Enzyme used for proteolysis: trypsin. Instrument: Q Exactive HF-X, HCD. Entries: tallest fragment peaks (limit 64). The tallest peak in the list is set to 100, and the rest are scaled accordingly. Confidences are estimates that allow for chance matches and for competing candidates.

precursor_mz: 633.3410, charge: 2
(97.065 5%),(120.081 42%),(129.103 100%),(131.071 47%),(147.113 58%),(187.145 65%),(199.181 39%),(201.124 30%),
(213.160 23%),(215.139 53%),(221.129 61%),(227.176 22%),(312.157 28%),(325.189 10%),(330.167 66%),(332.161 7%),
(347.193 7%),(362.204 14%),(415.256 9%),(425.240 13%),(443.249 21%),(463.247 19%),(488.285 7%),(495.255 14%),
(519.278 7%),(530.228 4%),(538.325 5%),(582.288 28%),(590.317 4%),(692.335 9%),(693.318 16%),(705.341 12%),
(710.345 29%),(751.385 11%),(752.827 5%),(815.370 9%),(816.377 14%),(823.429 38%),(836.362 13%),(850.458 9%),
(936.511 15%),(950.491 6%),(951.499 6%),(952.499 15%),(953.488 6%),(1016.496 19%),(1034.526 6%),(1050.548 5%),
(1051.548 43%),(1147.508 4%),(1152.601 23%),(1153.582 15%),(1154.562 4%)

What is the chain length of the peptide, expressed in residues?
Peptide length = 11 residues.

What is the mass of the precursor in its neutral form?
1264.667 Da. Working: subtract the proton mass 1.00728 from the m/z, then multiply by 2.

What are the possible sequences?
#1 ITDLLQSGYQK [0.99]

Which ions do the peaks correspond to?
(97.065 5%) ?,(120.081 42%) ?,(129.103 100%) y1-H2O,(131.071 47%) ?,(147.113 58%) y1,(187.145 65%) a2,(199.181 39%) int(LL-CO),(201.124 30%) ?,
(213.160 23%) ?,(215.139 53%) b2,(221.129 61%) ?,(227.176 22%) int(LL),(312.157 28%) b3-H2O,(325.189 10%) ?,(330.167 66%) b3,(332.161 7%) ?,
(347.193 7%) ?,(362.204 14%) ?,(415.256 9%) a4,(425.240 13%) b4-H2O,(443.249 21%) b4,(463.247 19%) ?,(488.285 7%) ?,(495.255 14%) y4,
(519.278 7%) ?,(530.228 4%) ?,(538.325 5%) b5-H2O,(582.288 28%) y5,(590.317 4%) ?,(692.335 9%) y6-H2O,(693.318 16%) y6-NH3,(705.341 12%) ?,
(710.345 29%) y6,(751.385 11%) ?,(752.827 5%) ?,(815.370 9%) ?,(816.377 14%) ?,(823.429 38%) y7,(836.362 13%) ?,(850.458 9%) ?,
(936.511 15%) y8,(950.491 6%) ?,(951.499 6%) ?,(952.499 15%) ?,(953.488 6%) ?,(1016.496 19%) ?,(1034.526 6%) y9-NH3,(1050.548 5%) ?,
(1051.548 43%) y9,(1147.508 4%) ?,(1152.601 23%) y10,(1153.582 15%) ?,(1154.562 4%) ?

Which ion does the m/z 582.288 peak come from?
The ion at m/z 582.288 is y5, corresponding to the last 5 residues (SGYQK), charge 1+.

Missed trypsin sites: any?
Zero missed sites.

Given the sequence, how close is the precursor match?
The expected m/z is 633.3404, making the error +0.9 ppm.

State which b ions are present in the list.
b2, b3 and b4.